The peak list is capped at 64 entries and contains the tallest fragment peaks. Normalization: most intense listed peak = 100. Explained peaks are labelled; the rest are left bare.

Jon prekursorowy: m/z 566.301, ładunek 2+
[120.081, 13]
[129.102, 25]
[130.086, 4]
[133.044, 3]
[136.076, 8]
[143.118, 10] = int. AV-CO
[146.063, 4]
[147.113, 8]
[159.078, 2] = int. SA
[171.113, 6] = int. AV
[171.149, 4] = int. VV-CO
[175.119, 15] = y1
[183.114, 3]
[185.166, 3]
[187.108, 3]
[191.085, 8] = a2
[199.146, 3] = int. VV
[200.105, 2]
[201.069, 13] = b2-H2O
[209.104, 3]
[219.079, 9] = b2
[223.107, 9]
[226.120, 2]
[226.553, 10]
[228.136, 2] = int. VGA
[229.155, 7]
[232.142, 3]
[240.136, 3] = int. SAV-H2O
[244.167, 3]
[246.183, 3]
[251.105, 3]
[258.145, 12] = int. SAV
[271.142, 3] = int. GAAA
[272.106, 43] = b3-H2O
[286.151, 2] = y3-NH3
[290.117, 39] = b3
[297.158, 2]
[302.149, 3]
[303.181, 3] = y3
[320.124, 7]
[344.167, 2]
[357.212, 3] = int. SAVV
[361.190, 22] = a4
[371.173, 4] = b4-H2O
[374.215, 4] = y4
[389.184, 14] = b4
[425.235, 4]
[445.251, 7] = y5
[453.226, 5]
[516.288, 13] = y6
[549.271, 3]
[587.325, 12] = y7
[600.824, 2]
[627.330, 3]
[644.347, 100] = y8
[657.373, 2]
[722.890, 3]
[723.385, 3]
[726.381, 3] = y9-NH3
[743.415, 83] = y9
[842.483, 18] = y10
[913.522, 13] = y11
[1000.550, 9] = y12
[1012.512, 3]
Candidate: MSAVVGAAAAGAR - firm
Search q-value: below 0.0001
From protein: Pyruvate synthase subunit PorA (Ferpe_1201, H9UCP6)

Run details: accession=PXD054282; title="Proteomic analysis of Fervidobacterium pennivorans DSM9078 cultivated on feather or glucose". Sample species: Fervidobacterium pennivorans DSM 9078. Proteolysis: trypsin. The instrument was Orbitrap Exploris 480.